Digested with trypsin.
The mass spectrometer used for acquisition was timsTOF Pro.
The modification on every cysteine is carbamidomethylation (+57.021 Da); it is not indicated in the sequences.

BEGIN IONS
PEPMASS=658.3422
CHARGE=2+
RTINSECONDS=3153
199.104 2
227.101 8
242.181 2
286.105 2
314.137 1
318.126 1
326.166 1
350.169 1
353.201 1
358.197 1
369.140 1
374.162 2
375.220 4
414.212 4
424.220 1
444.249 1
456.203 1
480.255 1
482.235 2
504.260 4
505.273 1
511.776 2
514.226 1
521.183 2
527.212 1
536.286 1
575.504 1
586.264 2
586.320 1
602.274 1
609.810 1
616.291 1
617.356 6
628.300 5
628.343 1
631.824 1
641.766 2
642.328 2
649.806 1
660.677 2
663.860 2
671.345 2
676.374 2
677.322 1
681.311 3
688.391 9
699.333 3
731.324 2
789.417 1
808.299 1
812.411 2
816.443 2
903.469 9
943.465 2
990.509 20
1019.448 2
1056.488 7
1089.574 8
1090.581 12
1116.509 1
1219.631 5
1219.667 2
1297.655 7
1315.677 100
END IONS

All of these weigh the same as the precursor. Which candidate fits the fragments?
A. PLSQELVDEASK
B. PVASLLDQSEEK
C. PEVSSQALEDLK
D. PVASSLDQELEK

C, PEVSSQALEDLK. b and y ion matches: 1 for A, 1 for B, 15 for C and 1 for D.

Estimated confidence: 0.99
Fragment assignments: 199.10 a2; 227.10 b2; 326.17 b3; 358.20 y3-NH3; 375.22 y3; 504.26 y4; 536.29 y10-H2O++; 609.81 y11++; 617.36 y5; 628.30 b6; 681.31 b7-H2O; 688.39 y6; 699.33 b7; 812.41 b8; 816.44 y7; 903.47 y8; 990.51 y9; 1056.49 b10; 1089.57 y10; 1315.68 parent